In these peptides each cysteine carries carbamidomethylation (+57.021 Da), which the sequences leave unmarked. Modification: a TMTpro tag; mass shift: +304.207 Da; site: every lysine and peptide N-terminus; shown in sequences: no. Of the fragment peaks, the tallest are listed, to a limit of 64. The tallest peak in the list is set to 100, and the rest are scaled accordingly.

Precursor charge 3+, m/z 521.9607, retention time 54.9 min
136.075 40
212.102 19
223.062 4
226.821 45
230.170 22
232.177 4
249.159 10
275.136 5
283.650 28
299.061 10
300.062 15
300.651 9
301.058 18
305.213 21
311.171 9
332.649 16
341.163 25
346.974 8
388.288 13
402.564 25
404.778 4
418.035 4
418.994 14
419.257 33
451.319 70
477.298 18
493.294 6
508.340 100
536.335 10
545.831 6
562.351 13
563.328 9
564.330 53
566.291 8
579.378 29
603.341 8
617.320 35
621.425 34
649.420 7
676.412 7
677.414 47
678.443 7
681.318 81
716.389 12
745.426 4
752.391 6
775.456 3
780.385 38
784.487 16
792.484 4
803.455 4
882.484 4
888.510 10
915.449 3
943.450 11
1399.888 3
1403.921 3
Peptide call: NM(ox)DVYLGK (confident)
Mods: oxidation on M2 | Elemental formula: C57[13C]14H116N12[15N]4O20S | Matched intensity: 48% | Source protein: Small ribosomal subunit protein bS1 (rpsA, Q6MP05) | Protein positions: 176-183 | Precursor neutral mass: 1562.860 Da
Fragment assignments:
| m/z | ion |
|---|---|
| 136.075 | Y immonium |
| 305.213 | cleaved tag |
| 419.257 | b1+ |
| 451.319 | y1+ |
| 508.340 | y2+ |
| 566.291 | b2+ |
| 617.320 | b3-CH4SO+ |
| 621.425 | y3+ |
| 681.318 | b3+ |
| 716.389 | b4-CH4SO+ |
| 752.391 | a4+ |
| 780.385 | b4+ |
| 784.487 | y4+ |
| 915.449 | a5+ |
| 943.450 | b5+ |
Further peaks fit a co-eluting peptide: STALPNVQK (3+, m/z 522.65): b2+ 493.294, b3+ 564.330, y2+ 579.378, b4+ 677.414, y3+ 678.443, y4+ 792.484, b6+ 888.510

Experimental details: Sample: Bdellovibrio bacteriovorus HD100. Sample details: strain: HD100 and K-12 MG1655; material: cell pellet; genotype: wild type; medium: Ca/HEPES buffer. Cleaved with trypsin. Measured on Orbitrap Fusion Lumos.